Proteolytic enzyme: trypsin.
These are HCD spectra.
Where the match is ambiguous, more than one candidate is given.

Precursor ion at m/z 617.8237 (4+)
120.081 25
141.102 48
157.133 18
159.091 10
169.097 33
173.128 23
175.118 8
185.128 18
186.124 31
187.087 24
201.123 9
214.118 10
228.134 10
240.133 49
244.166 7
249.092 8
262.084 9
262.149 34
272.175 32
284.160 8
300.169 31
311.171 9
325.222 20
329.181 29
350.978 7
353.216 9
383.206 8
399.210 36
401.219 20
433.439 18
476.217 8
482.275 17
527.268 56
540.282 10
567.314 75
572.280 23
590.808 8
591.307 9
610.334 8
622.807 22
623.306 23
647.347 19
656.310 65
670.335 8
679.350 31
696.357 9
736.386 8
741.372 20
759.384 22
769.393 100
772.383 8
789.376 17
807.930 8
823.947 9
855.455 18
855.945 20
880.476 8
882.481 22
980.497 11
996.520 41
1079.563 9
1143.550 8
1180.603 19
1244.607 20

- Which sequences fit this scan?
  LWTVQMPAAILTM[Oxidation]NLLEQHSR (0.99)

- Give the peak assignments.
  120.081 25 n/a
141.102 48 int(PA-CO)
157.133 18 int(AI-CO)
159.091 10 imm W
169.097 33 int(PA)
173.128 23 int(TV-CO)
175.118 8 y1
185.128 18 int(AI)
186.124 31 n/a
187.087 24 n/a
201.123 9 int(TV)
214.118 10 n/a
228.134 10 int(VQ)
240.133 49 int(PAA)
244.166 7 n/a
249.092 8 int(TM[Oxidation])
262.084 9 int(M[Oxidation]N)
262.149 34 y2
272.175 32 a2
284.160 8 n/a
300.169 31 b2
311.171 9 int(TVQ-H2O)
325.222 20 n/a
329.181 29 int(TVQ)
350.978 7 n/a
353.216 9 int(PAAI)
383.206 8 b3-H2O
399.210 36 y3
401.219 20 b3
433.439 18 n/a
476.217 8 int(LTM[Oxidation]N)
482.275 17 b4-H2O
527.268 56 y4
540.282 10 y9-CH4SO²⁺
567.314 75 n/a
572.280 23 y9²⁺
590.808 8 y10-CH4SO²⁺
591.307 9 y10-CH4SO²⁺ 13C
610.334 8 b5-H2O
622.807 22 y10²⁺
623.306 23 y10²⁺ 13C
647.347 19 y11-CH4SO²⁺
656.310 65 y5
670.335 8 y11-H2O²⁺
679.350 31 y11²⁺
696.357 9 n/a
736.386 8 n/a
741.372 20 b6-H2O
759.384 22 b6
769.393 100 y6
772.383 8 n/a
789.376 17 n/a
807.930 8 n/a
823.947 9 n/a
855.455 18 y15²⁺
855.945 20 n/a
880.476 8 n/a
882.481 22 y7
980.497 11 b9-H2O
996.520 41 y8
1079.563 9 y9-CH4SO
1143.550 8 y9
1180.603 19 y10-CH4SO
1244.607 20 y10

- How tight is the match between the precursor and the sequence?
  Calculated m/z: 617.8252; error: -2.4 ppm.

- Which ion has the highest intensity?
  The peak at m/z 769.393 belongs to y6, i.e. the last 6 residues (LEQHSR), charge 1+.

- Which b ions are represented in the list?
  b2, b3 and b6.

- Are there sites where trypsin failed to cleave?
  No, none.